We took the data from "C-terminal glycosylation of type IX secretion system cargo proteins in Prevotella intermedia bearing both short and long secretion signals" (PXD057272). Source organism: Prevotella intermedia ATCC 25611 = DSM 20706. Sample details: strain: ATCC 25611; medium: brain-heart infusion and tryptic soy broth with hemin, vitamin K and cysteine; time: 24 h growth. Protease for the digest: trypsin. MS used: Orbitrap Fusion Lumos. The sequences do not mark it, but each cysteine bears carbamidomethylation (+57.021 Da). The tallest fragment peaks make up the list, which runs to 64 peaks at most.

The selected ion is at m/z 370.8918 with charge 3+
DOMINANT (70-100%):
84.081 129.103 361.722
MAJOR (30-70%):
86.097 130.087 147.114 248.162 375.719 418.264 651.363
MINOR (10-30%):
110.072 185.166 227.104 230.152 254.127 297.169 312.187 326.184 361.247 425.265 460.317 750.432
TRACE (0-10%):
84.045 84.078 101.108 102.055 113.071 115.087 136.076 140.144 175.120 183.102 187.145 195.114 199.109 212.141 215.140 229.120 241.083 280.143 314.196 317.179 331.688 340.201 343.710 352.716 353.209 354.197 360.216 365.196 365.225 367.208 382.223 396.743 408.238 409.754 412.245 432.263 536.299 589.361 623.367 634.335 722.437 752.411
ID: (+26.02)-NRKPEVITK
Probability correct: 75%
Not ruled out: something else - 25%
Observed mass: 1109.654 Da
Peak labels:
* 84.045 = E-H2O immonium
* 84.081 = K-NH3 immonium
* 86.097 = L/I immonium
* 101.108 = K immonium
* 102.055 = E immonium
* 113.071 = a1
* 129.103 = y1-H2O
* 130.087 = y1-NH3
* 147.114 = y1
* 187.145 = int. IT-CO
* 199.109 = int. PE-CO
* 215.140 = int. IT
* 227.104 = int. PE
* 229.120 = int. EV
* 230.152 = y2-H2O
* 248.162 = y2
* 280.143 = b2-NH3
* 297.169 = b2
* 317.179 = b5-H2O++
* 326.184 = b5++
* 343.710 = y6++
* 361.247 = y3
* 367.208 = b6-NH3++
* 375.719 = b6++
* 408.238 = b3-NH3
* 425.265 = b3
* 432.263 = b7++
* 460.317 = y4
* 589.361 = y5
* 623.367 = a5
* 634.335 = b5-NH3
* 651.363 = b5
* 722.437 = a6
* 750.432 = b6